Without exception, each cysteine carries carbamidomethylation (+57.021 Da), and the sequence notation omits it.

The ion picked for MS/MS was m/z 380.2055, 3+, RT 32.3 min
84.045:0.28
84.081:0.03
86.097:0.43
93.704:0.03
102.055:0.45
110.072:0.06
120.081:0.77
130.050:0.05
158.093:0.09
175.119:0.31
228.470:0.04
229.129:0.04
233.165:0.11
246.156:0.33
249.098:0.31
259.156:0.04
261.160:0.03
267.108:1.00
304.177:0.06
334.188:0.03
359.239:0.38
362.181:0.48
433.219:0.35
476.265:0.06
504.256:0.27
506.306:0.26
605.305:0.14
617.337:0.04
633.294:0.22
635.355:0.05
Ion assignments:
175.119  y1 +R
246.156  y2 +A
359.239  y3 +L
506.306  y4 +F
635.355  y5 +E
304.177  b2 +RF
433.219  b3 +E
504.256  b4 +A
633.294  b5 +E
158.093  y1-NH3
229.129  y2-NH3
617.337  y5-H2O
476.265  a4
605.305  a5
233.165  int(FL-CO)
261.160  int(FL)
84.045  Imm-E-H2O
86.097  Imm-L/I
102.055  Imm-E
120.081  Imm-F
Match: RFEAEFLAR (confidence 0.99)
Theoretical neutral mass: 1137.5931 Da | Matched intensity: 69% | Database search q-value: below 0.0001 | Source protein: ATP synthase subunit alpha (atpA, B8H5I2) | Protein's organism: Caulobacter vibrioides | Neutral mass: 1137.595 Da | Order taken from the database: R1-F2

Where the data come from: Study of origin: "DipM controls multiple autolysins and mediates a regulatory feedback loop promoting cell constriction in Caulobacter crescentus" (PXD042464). Sample: Caulobacter vibrioides. Sample conditions: strain: NA1000 derivative; material: cells; extract: anti-FLAG co-immunoprecipitation after formaldehyde crosslinking. Proteolysis was carried out with trypsin. The measurements used Q Exactive Plus as the mass spectrometer and HCD for fragmentation.